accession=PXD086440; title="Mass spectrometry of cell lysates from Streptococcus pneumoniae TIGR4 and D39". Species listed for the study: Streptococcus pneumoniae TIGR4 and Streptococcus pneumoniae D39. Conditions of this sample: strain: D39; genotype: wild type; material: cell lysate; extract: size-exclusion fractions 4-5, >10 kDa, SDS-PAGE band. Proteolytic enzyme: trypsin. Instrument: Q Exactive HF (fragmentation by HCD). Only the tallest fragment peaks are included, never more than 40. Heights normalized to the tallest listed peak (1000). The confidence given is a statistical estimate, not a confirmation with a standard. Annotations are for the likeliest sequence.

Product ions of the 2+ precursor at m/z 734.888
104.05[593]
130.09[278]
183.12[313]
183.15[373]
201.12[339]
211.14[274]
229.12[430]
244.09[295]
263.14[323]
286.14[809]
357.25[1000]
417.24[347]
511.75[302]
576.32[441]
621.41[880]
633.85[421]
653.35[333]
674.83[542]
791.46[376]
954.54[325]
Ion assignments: y3 at 357.25; y7 at 791.46; y8 at 954.54; b2 at 229.12; b3 at 286.14; y1-NH3 at 130.09; a2 at 201.12; internal DGA at 244.09
Candidates:
- IDGASAYFSSLPIK | 90%
Modifications: none
Molecular formula: C68H105N15O21
Intensity explained: 43%
Protein's organism: Streptococcus pneumoniae
Order taken from the database: I1-D2, A4-A6, F8-L11, P12-K14